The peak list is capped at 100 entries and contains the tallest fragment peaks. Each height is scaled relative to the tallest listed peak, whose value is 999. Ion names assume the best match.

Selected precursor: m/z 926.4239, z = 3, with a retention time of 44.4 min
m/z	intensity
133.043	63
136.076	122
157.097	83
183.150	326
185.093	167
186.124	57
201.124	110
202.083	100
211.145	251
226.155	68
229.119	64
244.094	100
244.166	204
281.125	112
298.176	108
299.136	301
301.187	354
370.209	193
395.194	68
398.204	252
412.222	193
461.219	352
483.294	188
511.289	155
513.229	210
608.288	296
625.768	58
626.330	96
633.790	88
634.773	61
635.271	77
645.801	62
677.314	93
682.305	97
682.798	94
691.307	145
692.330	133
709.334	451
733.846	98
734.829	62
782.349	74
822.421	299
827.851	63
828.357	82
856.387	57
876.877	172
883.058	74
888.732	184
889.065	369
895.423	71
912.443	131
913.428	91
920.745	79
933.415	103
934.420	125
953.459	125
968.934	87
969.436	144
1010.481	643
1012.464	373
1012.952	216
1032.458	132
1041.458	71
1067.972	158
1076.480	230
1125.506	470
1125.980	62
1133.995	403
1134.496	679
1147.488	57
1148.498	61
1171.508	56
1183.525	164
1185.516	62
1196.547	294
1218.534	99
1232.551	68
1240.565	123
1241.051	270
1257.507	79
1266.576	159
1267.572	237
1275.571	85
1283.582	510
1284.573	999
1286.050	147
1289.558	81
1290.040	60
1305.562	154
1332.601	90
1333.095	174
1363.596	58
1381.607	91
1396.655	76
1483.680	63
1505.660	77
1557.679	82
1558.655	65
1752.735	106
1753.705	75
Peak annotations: no assignments
Best hit: unassigned
Measured neutral mass: 2776.250 Da

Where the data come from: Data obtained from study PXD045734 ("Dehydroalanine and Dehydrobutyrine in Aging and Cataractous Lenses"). The origin of the sample is Homo sapiens. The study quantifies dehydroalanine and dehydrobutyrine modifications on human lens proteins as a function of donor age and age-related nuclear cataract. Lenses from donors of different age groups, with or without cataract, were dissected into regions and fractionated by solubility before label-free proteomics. The sample: material: lens fiber cells; extract: urea-insoluble fraction. The protein sample was treated with trypsin for digestion. Instrument and fragmentation method: Q Exactive, HCD.